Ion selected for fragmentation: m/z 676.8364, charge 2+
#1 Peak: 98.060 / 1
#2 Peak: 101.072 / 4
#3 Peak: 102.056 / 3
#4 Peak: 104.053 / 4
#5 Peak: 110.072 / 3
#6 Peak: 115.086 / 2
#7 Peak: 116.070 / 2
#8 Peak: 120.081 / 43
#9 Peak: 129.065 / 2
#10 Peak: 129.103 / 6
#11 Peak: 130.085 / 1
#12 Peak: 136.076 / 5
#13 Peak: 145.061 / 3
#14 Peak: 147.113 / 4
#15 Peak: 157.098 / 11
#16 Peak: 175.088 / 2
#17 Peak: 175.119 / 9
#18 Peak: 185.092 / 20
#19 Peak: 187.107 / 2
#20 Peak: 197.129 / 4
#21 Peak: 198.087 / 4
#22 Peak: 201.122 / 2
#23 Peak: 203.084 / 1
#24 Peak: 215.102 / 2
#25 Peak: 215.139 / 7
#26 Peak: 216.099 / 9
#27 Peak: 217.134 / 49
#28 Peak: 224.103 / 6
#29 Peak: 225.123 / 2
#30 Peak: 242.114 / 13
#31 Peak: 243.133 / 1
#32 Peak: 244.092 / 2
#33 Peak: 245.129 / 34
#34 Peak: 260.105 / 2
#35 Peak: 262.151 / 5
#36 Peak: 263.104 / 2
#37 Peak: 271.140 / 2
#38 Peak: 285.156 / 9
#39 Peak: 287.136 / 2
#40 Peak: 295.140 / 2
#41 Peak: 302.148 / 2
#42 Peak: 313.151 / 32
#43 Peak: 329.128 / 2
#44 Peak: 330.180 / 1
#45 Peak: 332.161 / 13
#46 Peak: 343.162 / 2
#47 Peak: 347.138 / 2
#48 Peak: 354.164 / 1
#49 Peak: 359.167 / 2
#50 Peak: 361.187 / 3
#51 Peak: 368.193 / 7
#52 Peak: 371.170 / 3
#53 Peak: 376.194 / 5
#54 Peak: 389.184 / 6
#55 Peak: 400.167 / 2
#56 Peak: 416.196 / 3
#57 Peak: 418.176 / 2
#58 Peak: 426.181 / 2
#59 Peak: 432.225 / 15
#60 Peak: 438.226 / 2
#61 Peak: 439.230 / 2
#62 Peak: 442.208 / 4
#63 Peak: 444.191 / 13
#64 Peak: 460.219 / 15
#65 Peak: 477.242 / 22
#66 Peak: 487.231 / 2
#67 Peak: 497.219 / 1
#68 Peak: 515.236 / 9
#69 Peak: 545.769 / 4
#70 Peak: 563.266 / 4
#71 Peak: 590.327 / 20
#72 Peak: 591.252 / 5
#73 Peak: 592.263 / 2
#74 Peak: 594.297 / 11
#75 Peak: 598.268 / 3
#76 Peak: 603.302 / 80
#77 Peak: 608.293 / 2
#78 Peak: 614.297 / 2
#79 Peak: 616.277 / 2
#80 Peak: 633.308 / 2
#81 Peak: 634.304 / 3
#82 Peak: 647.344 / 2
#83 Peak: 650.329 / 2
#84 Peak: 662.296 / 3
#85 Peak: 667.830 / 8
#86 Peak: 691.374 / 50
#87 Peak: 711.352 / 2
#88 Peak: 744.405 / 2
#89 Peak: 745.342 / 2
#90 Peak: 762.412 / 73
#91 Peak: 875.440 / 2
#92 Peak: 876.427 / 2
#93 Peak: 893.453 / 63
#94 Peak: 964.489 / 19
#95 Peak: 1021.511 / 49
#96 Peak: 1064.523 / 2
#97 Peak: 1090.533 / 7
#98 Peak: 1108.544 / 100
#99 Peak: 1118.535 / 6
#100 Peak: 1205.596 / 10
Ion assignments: y(1) +R = 175.119, y(2) +S = 262.151, y(3) +N = 376.194, y(4) +T = 477.242, y(5) +I = 590.327, y(6) +T = 691.374, y(7) +A = 762.412, y(8) +M = 893.453, y(9) +A = 964.489, y(10) +G = 1021.511, y(11) +S = 1108.544, y(12) +P = 1205.596, y(12) 2+ = 603.302, b(2) +FP = 245.129, b(3) +S = 332.161, b(4) +G = 389.184, b(5) +A = 460.219, b(7) +MA = 662.296, b(9) +TI = 876.427, y(3)-NH3 = 359.167, y(7)-H2O = 744.405, y(8)-H2O = 875.440, y(8)-H2O 2+ = 438.226, y(11)-H2O = 1090.533, y(11)-H2O 2+ = 545.769, y(12)-H2O 2+ = 594.297, b(4)-H2O = 371.170, b(5)-H2O = 442.208, b(8)-H2O = 745.342, a(2) = 217.134, a(4) = 361.187, a(5) = 432.225, a(7) = 634.304, p-H2O 2+ = 667.830, internal GA-CO = 101.072, internal GA = 129.065, internal SG = 145.061, internal PS-CO = 157.098, internal AM-CO = 175.088, internal PS = 185.092, internal TI-H2O = 197.129, internal TN-H2O = 198.087, internal AM = 203.084, internal TI = 215.139, internal TN = 216.099, internal PSG-H2O = 224.103, internal PSG = 242.114, internal GAM = 260.105, internal PSGA = 313.151, internal SGAM = 347.138, internal PSGAM = 444.191, internal PSGAMA = 515.236, immonium M = 104.053, immonium F = 120.081
What it could be:
1. FPSGAMATITNSR (very strong, 99%)
Modifications: none
Theoretical neutral mass: 1351.6554 Da
Precursor error: +2.1 ppm
Share of listed intensity explained: 88%
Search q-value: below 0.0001
Organism: Photorhabdus laumondii
Neutral mass: 1351.658 Da

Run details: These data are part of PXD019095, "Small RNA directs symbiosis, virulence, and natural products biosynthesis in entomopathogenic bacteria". Species: Photorhabdus laumondii. Digest: trypsin. MS/MS acquired on Q Exactive.